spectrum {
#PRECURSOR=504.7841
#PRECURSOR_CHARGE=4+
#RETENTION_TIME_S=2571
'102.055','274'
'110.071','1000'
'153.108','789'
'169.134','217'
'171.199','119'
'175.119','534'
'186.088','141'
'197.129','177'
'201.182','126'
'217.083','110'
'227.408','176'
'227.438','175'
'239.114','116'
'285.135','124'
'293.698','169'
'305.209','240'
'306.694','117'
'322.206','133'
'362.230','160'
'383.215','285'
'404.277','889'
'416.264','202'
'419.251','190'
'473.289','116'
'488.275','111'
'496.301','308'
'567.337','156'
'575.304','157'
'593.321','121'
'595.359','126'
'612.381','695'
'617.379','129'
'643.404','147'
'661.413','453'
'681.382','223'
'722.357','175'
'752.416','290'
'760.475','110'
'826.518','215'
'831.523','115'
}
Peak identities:
175.12 → y1 +R
416.26 → y3 +IQ
612.38 → y5 +PV
306.69 → y5++
826.52 → y7 +TI
362.23 → b1 +(itraq8)-G
419.25 → b2 +G
593.32 → b4 +SS
722.36 → b5 +E
595.36 → y5-NH3
473.29 → y8-H2O++
488.28 → b3-H2O
575.30 → b4-H2O
102.06 → immonium E
110.07 → immonium H
Match: (itraq8)-GGSSEIAFHTIPVIQR
Confidence: secure, 99%
Mods: an iTRAQ 8-plex tag on the N-terminus
Formula: C83[13C]7H146N25[15N]O26
Theoretical neutral mass: 2015.1107 Da
Intensity explained: 41%
Observed mass: 2015.107 Da
Probably mixed in: (itraq8)-VVTGVANALAHR, charge 3, m/z 504.63; its peaks: y3 383.22, y4 496.30, y5 567.34, b4 661.41, y6 681.38, y7 752.42, b6 831.52

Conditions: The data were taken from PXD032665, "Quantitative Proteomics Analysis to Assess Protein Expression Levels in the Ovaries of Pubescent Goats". Sample organism: Capra hircus. Conditions of this sample: strain: Anhui white goat; material: ovary; itraq mix: prepubertal and pubertal ovaries. Digestion of the proteins employed trypsin. The mass spectrometer used for acquisition was Q Exactive HF.